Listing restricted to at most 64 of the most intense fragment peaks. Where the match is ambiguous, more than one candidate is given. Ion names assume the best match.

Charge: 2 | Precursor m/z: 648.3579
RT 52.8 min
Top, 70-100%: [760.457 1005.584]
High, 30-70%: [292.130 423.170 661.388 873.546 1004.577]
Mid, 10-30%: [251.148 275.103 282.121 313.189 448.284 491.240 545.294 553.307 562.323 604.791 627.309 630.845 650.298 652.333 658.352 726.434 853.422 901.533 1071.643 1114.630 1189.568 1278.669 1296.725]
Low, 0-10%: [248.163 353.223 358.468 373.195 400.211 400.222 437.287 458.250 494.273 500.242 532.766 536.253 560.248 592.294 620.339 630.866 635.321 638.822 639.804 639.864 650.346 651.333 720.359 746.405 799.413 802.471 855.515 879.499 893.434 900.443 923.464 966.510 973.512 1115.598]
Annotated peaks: {"y2": 248.163, "y4": 448.284, "y5": 562.323, "y6": 661.388, "y7": 760.457, "y8": 873.546, "y9": 1004.577, "b2": 292.130, "b3": 423.170, "b4": 536.253, "b5": 635.321, "y5-NH3": 545.294, "y10-H2O": 1114.630, "y10-NH3": 1115.598, "b2-NH3": 275.103, "VVN internal": 313.189, "VVNS internal": 400.222}
ID: YQMIVVNSLTK
Confidence in the match: 99%
Modified residues: none
Monoisotopic mass: 1294.6955 Da
Error: +4.4 ppm
Matched intensity: 49%
Measured neutral mass: 1294.701 Da
Residues the ladder does not order: Y1-Q2, S8-L9, T10-K11
Probable co-eluting peptide: SHGIVSINDLIK [z=2] - b3 282.121, b5 494.273, y7 802.471, y8 901.533, b9 923.464, y10 1071.643

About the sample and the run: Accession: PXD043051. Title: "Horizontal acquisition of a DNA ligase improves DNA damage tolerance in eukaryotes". Species sampled: Adineta vaga. Sample conditions: material: whole animal soluble protein extract. Proteolytic enzyme: trypsin. Tandem mass spectra were obtained on timsTOF Pro.